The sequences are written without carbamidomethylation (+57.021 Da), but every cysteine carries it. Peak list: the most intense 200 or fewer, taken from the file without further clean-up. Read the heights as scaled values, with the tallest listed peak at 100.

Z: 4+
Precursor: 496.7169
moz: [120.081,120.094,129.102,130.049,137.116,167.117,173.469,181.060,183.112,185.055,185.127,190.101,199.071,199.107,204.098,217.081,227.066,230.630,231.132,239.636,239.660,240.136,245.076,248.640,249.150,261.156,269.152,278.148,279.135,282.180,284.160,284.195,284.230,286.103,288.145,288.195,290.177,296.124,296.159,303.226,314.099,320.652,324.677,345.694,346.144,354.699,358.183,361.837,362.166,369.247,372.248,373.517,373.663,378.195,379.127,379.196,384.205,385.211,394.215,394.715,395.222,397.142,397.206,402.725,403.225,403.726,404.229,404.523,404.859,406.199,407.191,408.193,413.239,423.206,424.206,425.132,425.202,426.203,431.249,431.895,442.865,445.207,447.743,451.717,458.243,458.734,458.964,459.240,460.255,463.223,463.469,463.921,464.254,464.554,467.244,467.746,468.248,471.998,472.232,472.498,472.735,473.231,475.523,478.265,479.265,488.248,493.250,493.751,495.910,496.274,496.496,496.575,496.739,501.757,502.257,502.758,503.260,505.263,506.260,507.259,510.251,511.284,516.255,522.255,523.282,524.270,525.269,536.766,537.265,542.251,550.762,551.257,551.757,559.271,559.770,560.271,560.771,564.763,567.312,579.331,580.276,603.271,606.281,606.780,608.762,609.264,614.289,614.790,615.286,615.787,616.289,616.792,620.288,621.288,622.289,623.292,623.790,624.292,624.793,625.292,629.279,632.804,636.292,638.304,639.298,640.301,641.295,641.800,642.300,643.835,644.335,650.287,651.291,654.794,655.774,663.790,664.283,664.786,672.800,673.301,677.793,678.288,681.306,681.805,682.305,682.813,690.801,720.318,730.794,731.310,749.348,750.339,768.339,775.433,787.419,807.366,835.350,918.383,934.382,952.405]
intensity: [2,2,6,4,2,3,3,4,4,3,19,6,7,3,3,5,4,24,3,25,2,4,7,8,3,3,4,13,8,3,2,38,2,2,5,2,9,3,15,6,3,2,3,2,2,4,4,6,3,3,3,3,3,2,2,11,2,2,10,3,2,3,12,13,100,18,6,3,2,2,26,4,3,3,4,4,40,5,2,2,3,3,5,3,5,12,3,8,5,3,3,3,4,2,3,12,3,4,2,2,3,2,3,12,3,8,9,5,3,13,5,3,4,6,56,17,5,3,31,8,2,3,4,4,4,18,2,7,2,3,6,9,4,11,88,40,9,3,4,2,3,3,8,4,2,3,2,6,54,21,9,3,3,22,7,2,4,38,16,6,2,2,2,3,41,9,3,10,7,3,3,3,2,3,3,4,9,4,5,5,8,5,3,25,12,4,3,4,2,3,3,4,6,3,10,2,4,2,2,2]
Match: ER(+10.01)EVDEDS(+79.97)EPER(+10.01)EVR(+10.01) (0.99)
Chemical formula: C56[13C]18H121N12[15N]12O36P
Calculated monoisotopic mass: 1982.8361 Da
Cleavages seen: 12 of 14
Protein match: Ubiquitin carboxyl-terminal hydrolase 39 (USP39, Q53GS9)
Assigned peaks:
167.117  y1-H2O
185.127  y1
204.098  b3-H2O²⁺
217.081  int. DE-CO
227.066  int. DE-H2O
245.076  int. DE
269.152  y6³⁺
278.148  b2-H2O
279.135  b2-NH3
284.195  y2
290.177  y4²⁺
296.159  b2
345.694  y5-H2O²⁺
354.699  y5²⁺
394.215  y6-H2O²⁺
394.715  y6-H2O²⁺ isotope
395.222  y3-H2O
397.206  a3
403.225  y6²⁺
403.726  y6²⁺ isotope
404.229  y6²⁺ 2nd isotope
407.191  b3-H2O
408.193  b3-H2O isotope
413.239  y3
425.202  b3
426.203  b3 isotope
467.746  y7²⁺
468.248  y7²⁺ isotope
496.274  a4
502.257  y8-H3PO4²⁺
502.758  y8-H3PO4²⁺ isotope
503.260  y8-H3PO4²⁺ 2nd isotope
506.260  b4-H2O
507.259  b4-H2O isotope
510.251  int. R(+10.01)EVD
522.255  int. EPER(+10.01)
524.270  b4
525.269  b4 isotope
559.770  y9-H3PO4²⁺
560.271  y9-H3PO4²⁺ isotope
560.771  y9-H3PO4²⁺ 2nd isotope
608.762  y9²⁺
609.264  y9²⁺ isotope
621.288  b5-H2O
622.289  b5-H2O isotope
623.292  b5-H2O 2nd isotope
624.292  y10-H3PO4²⁺
624.793  y10-H3PO4²⁺ isotope
625.292  y10-H3PO4²⁺ 2nd isotope
639.298  b5
640.301  b5 isotope
641.295  b5 2nd isotope
681.805  y11-H3PO4²⁺
682.305  y11-H3PO4²⁺ isotope
682.813  y11-H3PO4²⁺ 2nd isotope
730.794  y11²⁺
768.339  b6

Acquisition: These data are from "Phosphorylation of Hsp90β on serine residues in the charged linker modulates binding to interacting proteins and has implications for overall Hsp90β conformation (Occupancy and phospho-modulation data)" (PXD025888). The sample under study is from Homo sapiens. Data acquired on Orbitrap Fusion.